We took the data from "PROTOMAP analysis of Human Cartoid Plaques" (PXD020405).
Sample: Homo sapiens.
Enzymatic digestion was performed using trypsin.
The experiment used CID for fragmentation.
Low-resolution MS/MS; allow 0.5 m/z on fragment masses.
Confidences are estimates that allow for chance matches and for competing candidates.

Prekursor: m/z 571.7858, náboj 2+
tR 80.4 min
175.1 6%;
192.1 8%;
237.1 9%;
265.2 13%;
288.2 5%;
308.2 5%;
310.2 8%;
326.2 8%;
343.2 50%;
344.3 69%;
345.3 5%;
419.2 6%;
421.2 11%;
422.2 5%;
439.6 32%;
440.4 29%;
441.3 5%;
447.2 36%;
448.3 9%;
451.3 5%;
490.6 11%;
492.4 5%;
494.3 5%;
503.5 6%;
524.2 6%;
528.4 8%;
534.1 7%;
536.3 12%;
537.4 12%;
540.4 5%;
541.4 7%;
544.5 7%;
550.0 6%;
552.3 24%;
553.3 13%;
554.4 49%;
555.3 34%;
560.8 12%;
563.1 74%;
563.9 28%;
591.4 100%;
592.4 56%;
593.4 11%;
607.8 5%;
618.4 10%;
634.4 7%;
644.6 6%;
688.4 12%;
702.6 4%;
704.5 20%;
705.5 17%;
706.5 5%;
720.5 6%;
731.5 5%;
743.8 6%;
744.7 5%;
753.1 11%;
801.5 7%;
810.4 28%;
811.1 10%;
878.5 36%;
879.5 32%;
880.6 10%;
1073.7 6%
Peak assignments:
175.1,y1 +R
494.3,y4 +GYV
591.4,y5 +P
704.5,y6 +L
878.5,y7 +C[Propionamide]
439.6,y7²⁺
490.6,y8²⁺ +T
265.2,b2 +YT
552.3,b4 +C[Propionamide]L
419.2,y3-H2O
421.2,b3-H2O
688.4,b6-H2O
237.1,a2
563.1,precursor-H2O²⁺
Proposed sequence: YTC[Propionamide]LPGYVR
Probability: 90%
Mods: propionamide on C3 | Precursor mass error: -1.7 ppm | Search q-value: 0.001 | Protein: C4b-binding protein alpha chain (C4BPA, P04003) | Protein's organism: Homo sapiens | Neutral mass: 1141.557 Da